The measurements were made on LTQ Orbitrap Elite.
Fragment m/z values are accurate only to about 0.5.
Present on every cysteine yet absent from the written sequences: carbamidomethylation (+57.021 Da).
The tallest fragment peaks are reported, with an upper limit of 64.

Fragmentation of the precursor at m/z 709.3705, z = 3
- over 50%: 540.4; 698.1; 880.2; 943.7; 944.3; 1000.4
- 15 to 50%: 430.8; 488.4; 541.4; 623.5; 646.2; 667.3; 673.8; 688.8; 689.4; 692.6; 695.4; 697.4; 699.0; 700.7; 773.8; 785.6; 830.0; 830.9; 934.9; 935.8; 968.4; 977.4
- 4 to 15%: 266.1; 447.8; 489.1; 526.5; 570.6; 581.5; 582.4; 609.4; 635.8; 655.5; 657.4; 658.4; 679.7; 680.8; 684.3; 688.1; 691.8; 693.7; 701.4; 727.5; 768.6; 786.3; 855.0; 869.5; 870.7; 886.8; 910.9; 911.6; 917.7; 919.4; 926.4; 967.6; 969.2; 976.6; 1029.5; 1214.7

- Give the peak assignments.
  y4 540.4, y4 M+1 541.4, y5 655.5, y11++ 657.4, b12++ 679.7, b6-NH3 697.4, b13-H2O++ 727.5, y6 768.6, y7 869.5, b16++ 919.4, y16++ 926.4, b17-H2O++ 967.6, b17++ 976.6, y8 1029.5, y10 1214.7

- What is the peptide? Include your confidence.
  1) QFGRKPVVGQCTIDHLDR | very strong, 99%

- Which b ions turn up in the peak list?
  b12, b16 and b17.

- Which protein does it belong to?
  Myoferlin (Myof, Q69ZN7), residues 1369 to 1386.

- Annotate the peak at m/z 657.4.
  m/z 657.4 is y11++: the last 11 residues (VGQCTIDHLDR), charge 2+.